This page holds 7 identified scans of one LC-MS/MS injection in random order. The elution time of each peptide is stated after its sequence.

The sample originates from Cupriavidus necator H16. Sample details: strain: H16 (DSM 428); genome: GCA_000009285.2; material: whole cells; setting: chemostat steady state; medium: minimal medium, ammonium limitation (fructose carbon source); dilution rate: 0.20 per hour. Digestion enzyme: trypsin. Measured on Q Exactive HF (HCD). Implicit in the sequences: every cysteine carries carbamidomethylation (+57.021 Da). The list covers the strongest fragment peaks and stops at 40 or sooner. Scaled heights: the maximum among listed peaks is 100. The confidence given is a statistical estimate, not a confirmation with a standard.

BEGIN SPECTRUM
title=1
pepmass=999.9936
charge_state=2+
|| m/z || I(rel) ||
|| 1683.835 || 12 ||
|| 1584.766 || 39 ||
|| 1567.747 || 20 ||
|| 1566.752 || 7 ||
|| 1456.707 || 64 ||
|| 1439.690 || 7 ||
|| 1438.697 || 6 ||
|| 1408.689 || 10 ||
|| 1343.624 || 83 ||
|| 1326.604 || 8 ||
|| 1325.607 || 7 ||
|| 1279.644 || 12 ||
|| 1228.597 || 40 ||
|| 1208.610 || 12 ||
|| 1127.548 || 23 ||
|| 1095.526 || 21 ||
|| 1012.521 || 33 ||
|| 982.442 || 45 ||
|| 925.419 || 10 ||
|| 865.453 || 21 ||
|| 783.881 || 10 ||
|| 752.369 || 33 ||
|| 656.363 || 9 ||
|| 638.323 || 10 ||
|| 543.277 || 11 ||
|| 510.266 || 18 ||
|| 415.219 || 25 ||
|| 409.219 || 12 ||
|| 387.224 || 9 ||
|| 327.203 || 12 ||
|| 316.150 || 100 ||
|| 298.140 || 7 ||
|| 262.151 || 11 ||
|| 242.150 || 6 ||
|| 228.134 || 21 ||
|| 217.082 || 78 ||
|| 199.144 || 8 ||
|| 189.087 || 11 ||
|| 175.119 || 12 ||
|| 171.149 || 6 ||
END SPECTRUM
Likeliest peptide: SEVVQLDTDFLNQTFSR, probability 99%
Assigned peaks: 316.150 = b3, 1343.624 = y11, 217.082 = b2, 1456.707 = y12, 1228.597 = y10, 1584.766 = y13, 752.369 = y6, 1012.521 = y8, 415.219 = b4, 1127.548 = y9, 865.453 = y7, 228.134 = internal VQ, 1567.747 = y13-NH3, 510.266 = y4, 175.119 = y1, 327.203 = internal VVQ, 409.219 = y3, 1683.835 = y14, 262.151 = y2, 543.277 = b5, 189.087 = a2, 638.323 = y5, 783.881 = y13-H2O^2, 656.363 = b6, 387.224 = a4, 1326.604 = y11-NH3, 199.144 = internal VV, 298.140 = b3-H2O, 1566.752 = y13-H2O, 1325.607 = y11-H2O, 1439.690 = y12-NH3, 242.150 = internal QL, 171.149 = internal VV-CO, 1438.697 = y12-H2O
Elution time: 58.1 minutes

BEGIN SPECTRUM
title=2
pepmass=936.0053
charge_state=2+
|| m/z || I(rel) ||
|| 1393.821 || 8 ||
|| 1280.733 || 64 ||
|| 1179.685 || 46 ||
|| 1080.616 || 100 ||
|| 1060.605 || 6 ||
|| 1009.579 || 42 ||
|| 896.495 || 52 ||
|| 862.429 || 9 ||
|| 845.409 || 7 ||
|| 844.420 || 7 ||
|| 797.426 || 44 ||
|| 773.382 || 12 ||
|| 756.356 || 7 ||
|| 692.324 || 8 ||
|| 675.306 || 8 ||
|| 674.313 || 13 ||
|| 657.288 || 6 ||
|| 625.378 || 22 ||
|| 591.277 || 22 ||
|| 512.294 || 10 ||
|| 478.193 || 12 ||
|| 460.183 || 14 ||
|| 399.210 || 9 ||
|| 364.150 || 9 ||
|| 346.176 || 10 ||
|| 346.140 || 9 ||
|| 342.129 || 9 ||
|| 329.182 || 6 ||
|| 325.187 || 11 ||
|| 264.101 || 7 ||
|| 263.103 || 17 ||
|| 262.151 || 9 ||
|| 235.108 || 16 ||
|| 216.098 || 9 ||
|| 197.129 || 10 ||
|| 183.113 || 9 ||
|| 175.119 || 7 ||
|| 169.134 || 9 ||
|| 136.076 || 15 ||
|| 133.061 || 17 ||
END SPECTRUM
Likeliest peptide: DFTNLTVAIVGDILHSR, probability 99%
Assigned peaks: 1080.616 = y10, 1280.733 = y12, 896.495 = y8, 1179.685 = y11, 797.426 = y7, 1009.579 = y9, 591.277 = b5, 625.378 = y5, 263.103 = b2, 235.108 = a2, 460.183 = b4-H2O, 674.313 = b6-H2O, 478.193 = b4, 773.382 = b7-H2O, 512.294 = y4, 216.098 = internal TN, 364.150 = b3, 399.210 = y3, 262.151 = y2, 862.429 = b8, 346.140 = b3-H2O, 1393.821 = y13, 692.324 = b6, 175.119 = y1, 844.420 = b8-H2O, 845.409 = b8-NH3, 329.182 = internal TNL
Elution time: 74.6 minutes

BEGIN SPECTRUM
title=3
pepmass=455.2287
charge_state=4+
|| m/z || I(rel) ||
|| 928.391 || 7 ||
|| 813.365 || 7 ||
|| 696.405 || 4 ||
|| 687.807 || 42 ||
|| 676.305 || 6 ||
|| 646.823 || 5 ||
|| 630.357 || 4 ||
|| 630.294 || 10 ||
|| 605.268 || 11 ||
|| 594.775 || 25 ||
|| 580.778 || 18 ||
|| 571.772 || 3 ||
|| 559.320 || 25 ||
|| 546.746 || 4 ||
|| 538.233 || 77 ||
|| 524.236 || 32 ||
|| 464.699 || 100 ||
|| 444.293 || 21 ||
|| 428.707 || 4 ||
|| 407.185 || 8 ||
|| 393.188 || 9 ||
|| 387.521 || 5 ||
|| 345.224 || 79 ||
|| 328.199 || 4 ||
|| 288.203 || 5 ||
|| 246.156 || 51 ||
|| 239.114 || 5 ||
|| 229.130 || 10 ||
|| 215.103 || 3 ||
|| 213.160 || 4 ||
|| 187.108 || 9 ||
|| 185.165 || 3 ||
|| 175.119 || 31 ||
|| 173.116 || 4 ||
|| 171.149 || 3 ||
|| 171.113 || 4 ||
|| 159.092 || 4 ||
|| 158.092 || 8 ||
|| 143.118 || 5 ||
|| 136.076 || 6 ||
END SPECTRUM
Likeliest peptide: GERFDAHDFIADVVAR, probability 99%
Assigned peaks: 464.699 = b8^2, 345.224 = y3, 538.233 = b9^2, 246.156 = y2, 687.807 = b12^2, 175.119 = y1, 559.320 = y5, 594.775 = b10^2, 444.293 = y4, 605.268 = b5, 229.130 = y2-NH3, 630.294 = b11^2, 187.108 = internal DV-CO, 407.185 = b7^2, 158.092 = y1-NH3, 928.391 = b8, 813.365 = b7, 676.305 = b6, 143.118 = internal VA-CO, 173.116 = y3^2, 630.357 = y6, 328.199 = y3-NH3, 171.113 = internal VA, 215.103 = internal DV
Elution time: 46.5 minutes

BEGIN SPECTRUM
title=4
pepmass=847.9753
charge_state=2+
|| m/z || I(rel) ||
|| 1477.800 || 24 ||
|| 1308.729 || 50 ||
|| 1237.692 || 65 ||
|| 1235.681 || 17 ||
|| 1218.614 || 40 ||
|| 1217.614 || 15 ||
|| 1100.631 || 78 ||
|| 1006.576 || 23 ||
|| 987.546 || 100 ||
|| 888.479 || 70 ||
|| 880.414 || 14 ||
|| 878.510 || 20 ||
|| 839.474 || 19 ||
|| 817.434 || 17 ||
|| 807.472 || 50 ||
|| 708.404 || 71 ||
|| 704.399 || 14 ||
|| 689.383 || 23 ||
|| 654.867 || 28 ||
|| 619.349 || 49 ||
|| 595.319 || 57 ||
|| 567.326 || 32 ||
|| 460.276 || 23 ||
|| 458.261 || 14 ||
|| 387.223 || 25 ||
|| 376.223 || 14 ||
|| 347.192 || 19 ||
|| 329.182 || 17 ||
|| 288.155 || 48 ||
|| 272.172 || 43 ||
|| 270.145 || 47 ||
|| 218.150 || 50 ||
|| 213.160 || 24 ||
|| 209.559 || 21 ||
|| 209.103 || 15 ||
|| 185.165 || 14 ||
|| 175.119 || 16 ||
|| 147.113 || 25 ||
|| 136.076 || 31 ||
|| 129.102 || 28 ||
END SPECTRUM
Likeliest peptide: SSLVAHLVAQTQLEAK, probability 99%
Assigned peaks: 987.546 = y9, 1100.631 = y10, 708.404 = b7, 888.479 = y8, 1237.692 = y11, 595.319 = b6, 1308.729 = y12, 807.472 = b8, 218.150 = y2, 619.349 = y11^2, 288.155 = b3, 270.145 = b3-H2O, 567.326 = a6, 654.867 = y12^2, 129.102 = y1-H2O, 147.113 = y1, 387.223 = b4, 213.160 = internal LV, 1477.800 = b14, 689.383 = y6, 1006.576 = b10, 460.276 = y4, 878.510 = b9, 347.192 = y3, 329.182 = y3-H2O, 1235.681 = b12, 817.434 = y7, 209.103 = internal AH, 704.399 = y13^2, 458.261 = b5, 185.165 = internal LV-CO
Elution time: 42.4 minutes

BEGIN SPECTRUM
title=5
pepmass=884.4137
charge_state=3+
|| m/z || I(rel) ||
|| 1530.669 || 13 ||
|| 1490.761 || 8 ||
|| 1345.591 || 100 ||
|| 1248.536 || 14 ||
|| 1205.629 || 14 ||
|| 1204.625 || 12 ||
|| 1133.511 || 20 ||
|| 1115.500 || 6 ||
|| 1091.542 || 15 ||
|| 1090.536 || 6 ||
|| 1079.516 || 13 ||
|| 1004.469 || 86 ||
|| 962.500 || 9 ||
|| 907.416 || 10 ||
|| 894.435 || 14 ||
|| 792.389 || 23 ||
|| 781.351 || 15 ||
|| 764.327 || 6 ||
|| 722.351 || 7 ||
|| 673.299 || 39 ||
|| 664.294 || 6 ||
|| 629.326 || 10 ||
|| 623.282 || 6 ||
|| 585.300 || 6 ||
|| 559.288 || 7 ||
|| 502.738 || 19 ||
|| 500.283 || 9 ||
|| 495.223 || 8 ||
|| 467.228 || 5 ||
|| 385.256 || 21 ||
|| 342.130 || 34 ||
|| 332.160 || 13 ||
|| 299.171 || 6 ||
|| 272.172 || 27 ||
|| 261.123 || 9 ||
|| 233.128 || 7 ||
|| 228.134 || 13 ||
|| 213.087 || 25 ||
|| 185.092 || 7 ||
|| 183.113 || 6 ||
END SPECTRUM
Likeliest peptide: GAVPYAYTANLGQPDEPDYEDIPR, probability 99%
Assigned peaks: 1345.591 = y11, 1004.469 = y8, 673.299 = y11^2, 342.130 = internal PDE, 272.172 = y2, 213.087 = internal PD, 792.389 = y6, 385.256 = y3, 1133.511 = y9, 502.738 = y8^2, 894.435 = b9, 1248.536 = y10, 332.160 = internal PYA, 228.134 = b3, 1530.669 = y13, 907.416 = y7, 629.326 = y5, 500.283 = y4, 261.123 = internal PY, 495.223 = internal PYAY, 559.288 = b6, 233.128 = internal PY-CO, 722.351 = b7, 185.092 = internal PD-CO, 1115.500 = y9-H2O, 664.294 = y11-H2O^2, 299.171 = internal ANL
Elution time: 49.1 minutes

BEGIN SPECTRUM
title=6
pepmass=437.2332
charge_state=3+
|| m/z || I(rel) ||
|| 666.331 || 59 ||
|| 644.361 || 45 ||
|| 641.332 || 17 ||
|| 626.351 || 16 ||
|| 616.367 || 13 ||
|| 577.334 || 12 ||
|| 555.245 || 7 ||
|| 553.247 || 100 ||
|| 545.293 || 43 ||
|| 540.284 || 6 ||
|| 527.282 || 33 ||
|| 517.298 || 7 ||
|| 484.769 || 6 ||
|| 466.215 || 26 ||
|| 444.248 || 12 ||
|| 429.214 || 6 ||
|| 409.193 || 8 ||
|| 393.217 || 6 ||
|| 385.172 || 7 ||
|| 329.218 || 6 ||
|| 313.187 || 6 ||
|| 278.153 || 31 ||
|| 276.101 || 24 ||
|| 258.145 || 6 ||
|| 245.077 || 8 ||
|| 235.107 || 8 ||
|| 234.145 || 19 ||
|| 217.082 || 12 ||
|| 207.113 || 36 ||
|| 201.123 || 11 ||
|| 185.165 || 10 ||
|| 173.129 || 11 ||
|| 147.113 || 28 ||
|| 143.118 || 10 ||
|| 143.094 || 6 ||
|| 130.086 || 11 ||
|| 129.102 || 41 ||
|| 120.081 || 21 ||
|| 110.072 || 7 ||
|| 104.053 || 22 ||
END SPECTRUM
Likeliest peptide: KLSDTVISGMMK, probability 99%
Assigned peaks: 553.247 = y5, 666.331 = y6, 644.361 = b6, 545.293 = b5, 129.102 = y1-H2O, 527.282 = b5-H2O, 278.153 = y2, 147.113 = y1, 466.215 = y4, 276.101 = internal SGM, 104.053 = immonium M, 626.351 = b6-H2O, 616.367 = a6, 217.082 = internal DT, 444.248 = b4, 130.086 = y1-NH3, 201.123 = internal LS, 173.129 = internal LS-CO, 409.193 = y3, 517.298 = a5, 258.145 = internal ISG, 329.218 = b3
Elution time: 36.3 minutes

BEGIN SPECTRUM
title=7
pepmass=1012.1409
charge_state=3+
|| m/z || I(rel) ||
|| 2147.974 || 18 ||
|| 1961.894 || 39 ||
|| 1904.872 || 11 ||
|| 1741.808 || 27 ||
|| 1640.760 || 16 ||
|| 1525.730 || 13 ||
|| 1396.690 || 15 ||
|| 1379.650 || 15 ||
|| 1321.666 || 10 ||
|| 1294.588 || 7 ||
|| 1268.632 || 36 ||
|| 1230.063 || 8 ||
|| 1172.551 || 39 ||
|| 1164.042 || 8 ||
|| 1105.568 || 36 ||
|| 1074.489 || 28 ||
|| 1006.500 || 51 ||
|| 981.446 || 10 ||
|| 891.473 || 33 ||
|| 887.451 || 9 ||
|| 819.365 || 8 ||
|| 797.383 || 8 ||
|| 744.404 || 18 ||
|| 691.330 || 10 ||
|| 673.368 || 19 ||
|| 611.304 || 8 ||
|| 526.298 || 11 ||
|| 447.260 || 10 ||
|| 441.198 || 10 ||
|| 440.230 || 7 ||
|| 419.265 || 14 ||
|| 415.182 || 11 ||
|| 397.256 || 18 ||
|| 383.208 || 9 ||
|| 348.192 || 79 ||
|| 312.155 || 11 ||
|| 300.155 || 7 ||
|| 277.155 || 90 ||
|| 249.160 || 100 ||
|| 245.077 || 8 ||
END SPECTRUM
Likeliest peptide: YLAVEDPVWGYTDEQYVDFAFEHLK, probability 99%
Assigned peaks: 249.160 = a2, 277.155 = b2, 348.192 = b3, 1006.500 = y8, 1172.551 = y19^2, 1961.894 = y16, 1105.568 = y9, 1268.632 = y10, 891.473 = y7, 1074.489 = y17^2, 1741.808 = y14, 673.368 = y5, 744.404 = y6, 2147.974 = y17, 397.256 = y3, 1640.760 = y13, 1379.650 = y23^2, 1396.690 = y11, 419.265 = a4, 1525.730 = y12, 526.298 = y4, 1904.872 = y15, 415.182 = internal AVED, 312.155 = internal DPV, 981.446 = y16^2, 447.260 = b4, 691.330 = b6, 441.198 = internal VEDP, 887.451 = b8, 383.208 = internal PVW, 1164.042 = y19-NH3^2, 245.077 = internal ED, 1230.063 = y20^2, 300.155 = internal AVE, 1294.588 = y21^2, 440.230 = internal PVWG
Elution time: 65.7 minutes